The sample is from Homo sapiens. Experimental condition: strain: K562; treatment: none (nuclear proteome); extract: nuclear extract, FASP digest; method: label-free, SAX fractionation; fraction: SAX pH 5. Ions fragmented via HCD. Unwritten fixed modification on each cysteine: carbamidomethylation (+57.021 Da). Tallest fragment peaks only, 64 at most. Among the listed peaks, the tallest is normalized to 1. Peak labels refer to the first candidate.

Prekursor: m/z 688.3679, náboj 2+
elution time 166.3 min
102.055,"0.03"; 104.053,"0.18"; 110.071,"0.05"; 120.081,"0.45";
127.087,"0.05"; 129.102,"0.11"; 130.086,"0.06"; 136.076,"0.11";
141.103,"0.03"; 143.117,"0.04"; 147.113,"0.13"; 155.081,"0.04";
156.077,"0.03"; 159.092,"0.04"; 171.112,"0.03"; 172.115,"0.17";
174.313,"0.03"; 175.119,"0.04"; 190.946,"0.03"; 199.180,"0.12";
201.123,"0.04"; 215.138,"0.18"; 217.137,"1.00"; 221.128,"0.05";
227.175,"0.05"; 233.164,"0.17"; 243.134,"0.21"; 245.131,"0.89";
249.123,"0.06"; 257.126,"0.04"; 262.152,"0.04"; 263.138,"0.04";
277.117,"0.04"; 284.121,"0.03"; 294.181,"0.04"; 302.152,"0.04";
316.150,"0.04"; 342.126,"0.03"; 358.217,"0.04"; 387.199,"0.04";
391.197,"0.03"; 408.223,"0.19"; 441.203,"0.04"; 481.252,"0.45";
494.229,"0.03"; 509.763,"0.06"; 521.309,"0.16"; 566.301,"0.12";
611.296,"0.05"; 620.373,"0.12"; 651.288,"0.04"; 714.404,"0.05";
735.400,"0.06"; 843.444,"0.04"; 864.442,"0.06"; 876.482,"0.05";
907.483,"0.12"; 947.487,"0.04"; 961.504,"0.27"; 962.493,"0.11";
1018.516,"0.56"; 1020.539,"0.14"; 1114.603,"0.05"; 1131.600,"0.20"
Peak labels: y1 +K at 147.113 | y2 +F at 294.181 | y3 +N at 408.223 | y4 +I at 521.309 | y5 +V at 620.373 | y6 +D at 735.400 | y7 +E at 864.442 | y8 +P at 961.504 | y8++ at 481.252 | y9 +G at 1018.516 | y9++ at 509.763 | y10 +I at 1131.600 | y10++ at 566.301 | b2 +ML at 245.131 | b3 +I at 358.217 | y1-H2O at 129.102 | y1-NH3 at 130.086 | y3-NH3 at 391.197 | a2 at 217.137 | int(GP-CO) at 127.087 | int(IG-CO) at 143.117 | int(GP) at 155.081 | int(IG) at 171.112 | int(LI-CO) at 199.180 | int(LI) at 227.175 | int(GPE) at 284.121 | int(PED) at 342.126 | imm. E at 102.055 | imm. M at 104.053 | imm. F at 120.081
Peptide call: MLIGPEDVINFK
Confidence in the match: confident
Runners-up: -
Modified residues: none
Formula: C63H102N14O18S
Calculated monoisotopic mass: 1374.7217 Da
Intensity explained: 71%
Cleavages seen: 10 of 11
Protein's organism: Homo sapiens
Neutral mass: 1374.721 Da
Order not fixed by the main ion series: M1-L2